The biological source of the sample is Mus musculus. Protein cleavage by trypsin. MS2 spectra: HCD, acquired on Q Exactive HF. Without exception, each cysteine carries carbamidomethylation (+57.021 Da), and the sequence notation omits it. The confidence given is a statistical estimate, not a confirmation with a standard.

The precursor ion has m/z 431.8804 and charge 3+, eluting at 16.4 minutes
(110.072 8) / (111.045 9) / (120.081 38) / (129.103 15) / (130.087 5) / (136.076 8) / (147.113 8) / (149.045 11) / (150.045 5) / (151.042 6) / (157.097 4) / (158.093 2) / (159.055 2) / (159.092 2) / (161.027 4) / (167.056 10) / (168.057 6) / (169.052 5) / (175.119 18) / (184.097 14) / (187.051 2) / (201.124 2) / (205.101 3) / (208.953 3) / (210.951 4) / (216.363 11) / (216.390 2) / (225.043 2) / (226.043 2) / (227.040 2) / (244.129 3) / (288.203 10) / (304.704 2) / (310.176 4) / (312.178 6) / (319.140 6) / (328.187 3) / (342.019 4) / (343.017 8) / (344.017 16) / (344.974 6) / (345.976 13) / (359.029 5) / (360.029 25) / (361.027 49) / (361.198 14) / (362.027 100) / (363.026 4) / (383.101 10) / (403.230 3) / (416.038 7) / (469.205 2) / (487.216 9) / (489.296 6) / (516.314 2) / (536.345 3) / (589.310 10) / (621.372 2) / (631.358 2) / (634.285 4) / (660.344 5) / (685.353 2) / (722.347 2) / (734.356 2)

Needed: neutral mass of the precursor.
The calculation (m/z − 1.00728) × 3 returns 1292.619 Da.

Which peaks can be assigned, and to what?
175.119 is y1 +R, 361.198 is y2 +W, 589.310 is y3 +K[Succinyl], 660.344 is y4 +A, 244.129 is b2 +KD, 487.216 is b5 +GAD, 634.285 is b6 +F, 158.093 is y1-NH3, 469.205 is b5-H2O, 120.081 is imm F, 159.092 is imm W

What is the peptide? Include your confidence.
KDGADFAK[Succinyl]WR
Confidence: 0.99